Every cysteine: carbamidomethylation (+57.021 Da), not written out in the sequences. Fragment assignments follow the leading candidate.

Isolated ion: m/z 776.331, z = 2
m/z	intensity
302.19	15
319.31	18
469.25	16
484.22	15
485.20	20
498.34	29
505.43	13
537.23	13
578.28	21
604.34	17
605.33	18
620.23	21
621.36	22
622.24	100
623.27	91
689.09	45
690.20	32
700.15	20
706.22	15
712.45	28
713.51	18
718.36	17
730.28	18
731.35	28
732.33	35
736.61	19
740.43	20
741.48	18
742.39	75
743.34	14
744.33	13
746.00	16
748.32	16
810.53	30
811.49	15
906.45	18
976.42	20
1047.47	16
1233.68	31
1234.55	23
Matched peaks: y3 +ATK = 319.31 | y5 +AD = 505.43 | y8 +YAA = 810.53 | b4 = 498.34 | b6 +ED = 742.39 | b8 +YA = 976.42 | b9 +A = 1047.47 | b11 +AD = 1233.68 | y3-NH3 = 302.19 | b6 isotope = 743.34 | y8 isotope = 811.49 | b11 isotope = 1234.55
Possible sequences:
1) [-17.0265]-QRDDEDYAAADATK	probable
Mods: cyclisation to pyroglutamate on the N-terminus
Calculated monoisotopic mass: 1550.6485 Da
Bond coverage: 5 of 13
Protein match: Bms1-type G domain-containing protein (TCDM_07080, V5DBA6)
Taxon: Trypanosoma cruzi
Order taken from the database: Q1-D4, E5-D6, Y7-A8, A10-D11, A12-K14

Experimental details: Sampled organism(s): Trypanosoma cruzi Dm28c. Sample details: strain: Dm28c; treatment: pull-down bait TceIF4AIII. Digested with trypsin. What were the spectra measured on? LTQ Orbitrap XL ETD. Expect fragment mass errors of up to 0.5 m/z.